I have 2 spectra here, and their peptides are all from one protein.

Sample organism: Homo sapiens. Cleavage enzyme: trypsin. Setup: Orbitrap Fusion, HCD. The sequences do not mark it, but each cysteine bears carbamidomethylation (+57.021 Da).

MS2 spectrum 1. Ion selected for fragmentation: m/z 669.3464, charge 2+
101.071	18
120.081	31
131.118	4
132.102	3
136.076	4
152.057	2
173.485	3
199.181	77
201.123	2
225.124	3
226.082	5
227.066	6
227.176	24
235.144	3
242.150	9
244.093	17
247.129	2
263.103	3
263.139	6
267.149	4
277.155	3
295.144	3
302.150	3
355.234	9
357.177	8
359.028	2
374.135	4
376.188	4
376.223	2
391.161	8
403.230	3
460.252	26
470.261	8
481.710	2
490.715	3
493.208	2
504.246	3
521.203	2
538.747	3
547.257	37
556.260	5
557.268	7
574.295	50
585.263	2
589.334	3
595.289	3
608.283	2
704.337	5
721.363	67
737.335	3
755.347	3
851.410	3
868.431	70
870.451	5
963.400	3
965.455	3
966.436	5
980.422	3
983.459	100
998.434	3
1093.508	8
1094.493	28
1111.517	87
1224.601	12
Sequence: LLQDFFNGRDL (99%)
Matched peaks:
132.102  y1 +L
247.129  y2 +D
403.230  y3 +R
460.252  y4 +G
574.295  y5 +N
721.363  y6 +F
868.431  y7 +F
983.459  y8 +D
1111.517  y9 +Q
556.260  y9++
1224.601  y10 +L
227.176  b2 +LL
355.234  b3 +Q
470.261  b4 +D
557.268  y5-NH3
704.337  y6-NH3
851.410  y7-NH3
965.455  y8-H2O
966.436  y8-NH3
1093.508  y9-H2O
1094.493  y9-NH3
547.257  y9-H2O++
595.289  b10-NH3++
199.181  a2
242.150  LQ internal
244.093  QD internal
263.103  DF internal
267.149  FF-CO internal
295.144  FF internal
357.177  LQD internal
391.161  QDF internal
504.246  LQDF internal
101.071  immonium Q
120.081  immonium F

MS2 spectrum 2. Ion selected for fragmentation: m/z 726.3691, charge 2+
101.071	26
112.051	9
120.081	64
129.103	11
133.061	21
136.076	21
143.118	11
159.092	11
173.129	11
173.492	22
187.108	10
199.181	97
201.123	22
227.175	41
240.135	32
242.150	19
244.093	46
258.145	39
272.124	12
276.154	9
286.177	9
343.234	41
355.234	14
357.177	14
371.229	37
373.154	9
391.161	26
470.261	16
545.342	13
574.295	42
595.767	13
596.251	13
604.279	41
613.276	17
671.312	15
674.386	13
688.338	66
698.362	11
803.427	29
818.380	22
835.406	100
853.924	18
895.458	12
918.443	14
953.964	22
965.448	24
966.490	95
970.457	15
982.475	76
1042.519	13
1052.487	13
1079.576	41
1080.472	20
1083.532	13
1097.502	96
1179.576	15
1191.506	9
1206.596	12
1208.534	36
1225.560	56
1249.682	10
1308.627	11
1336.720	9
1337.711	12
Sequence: LLQDFFNGRDLN (99%)
Matched peaks:
133.061  y1 +N
574.295  y5
688.338  y6 +N
835.406  y7 +F
982.475  y8 +F
1097.502  y9 +D
1225.560  y10 +Q
227.175  b2 +LL
355.234  b3 +Q
470.261  b4 +D
1206.596  b10
671.312  y6-NH3
818.380  y7-NH3
965.448  y8-NH3
1080.472  y9-NH3
1208.534  y10-NH3
604.279  y10-H2O++
918.443  b8-NH3
199.181  a2
242.150  LQ internal
244.093  QD internal
357.177  LQD internal
391.161  QDF internal
101.071  immonium Q
120.081  immonium F

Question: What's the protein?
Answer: Heat shock 70 kDa protein 1A (HSPA1A, P0DMV8).

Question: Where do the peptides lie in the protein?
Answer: LLQDFFNGRDL (349-359), LLQDFFNGRDLN (349-360).

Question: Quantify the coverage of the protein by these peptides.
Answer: The coverage comes to 12 of 641 residues, or 2%.